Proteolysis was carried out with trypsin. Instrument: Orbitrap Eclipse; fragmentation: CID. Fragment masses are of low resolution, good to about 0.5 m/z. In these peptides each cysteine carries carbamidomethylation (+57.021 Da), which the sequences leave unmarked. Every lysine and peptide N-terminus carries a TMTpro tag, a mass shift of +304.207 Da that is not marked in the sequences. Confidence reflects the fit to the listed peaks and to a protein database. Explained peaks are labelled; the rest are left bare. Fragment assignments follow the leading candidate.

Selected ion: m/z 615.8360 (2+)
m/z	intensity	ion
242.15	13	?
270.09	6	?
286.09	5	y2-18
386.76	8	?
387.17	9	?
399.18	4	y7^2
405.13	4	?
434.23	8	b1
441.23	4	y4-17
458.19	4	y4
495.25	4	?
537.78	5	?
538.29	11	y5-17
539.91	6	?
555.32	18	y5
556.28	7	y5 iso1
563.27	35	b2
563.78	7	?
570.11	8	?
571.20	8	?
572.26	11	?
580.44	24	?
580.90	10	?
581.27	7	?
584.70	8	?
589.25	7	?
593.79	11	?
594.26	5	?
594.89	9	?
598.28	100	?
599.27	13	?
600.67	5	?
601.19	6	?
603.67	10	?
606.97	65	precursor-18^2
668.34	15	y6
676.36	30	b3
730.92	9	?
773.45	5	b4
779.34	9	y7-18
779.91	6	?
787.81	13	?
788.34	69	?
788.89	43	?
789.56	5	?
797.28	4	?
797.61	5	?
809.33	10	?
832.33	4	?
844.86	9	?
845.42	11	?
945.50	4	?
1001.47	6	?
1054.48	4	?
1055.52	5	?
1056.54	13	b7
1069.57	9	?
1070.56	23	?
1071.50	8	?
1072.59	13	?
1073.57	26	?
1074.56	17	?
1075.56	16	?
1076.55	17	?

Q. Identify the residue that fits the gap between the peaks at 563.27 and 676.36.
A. Between the peaks lies a gap of 113.09, matching leucine or isoleucine (L/I), for which the residue mass is 113.08.

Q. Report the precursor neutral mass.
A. Mass (neutral) 1229.657 Da, computed as (m/z − 1.00728) × 2.

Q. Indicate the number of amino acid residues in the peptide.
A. It contains 8 residues.

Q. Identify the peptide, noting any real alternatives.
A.
  EELPPGER, very strong

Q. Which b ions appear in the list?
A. b1, b2, b3, b4 and b7.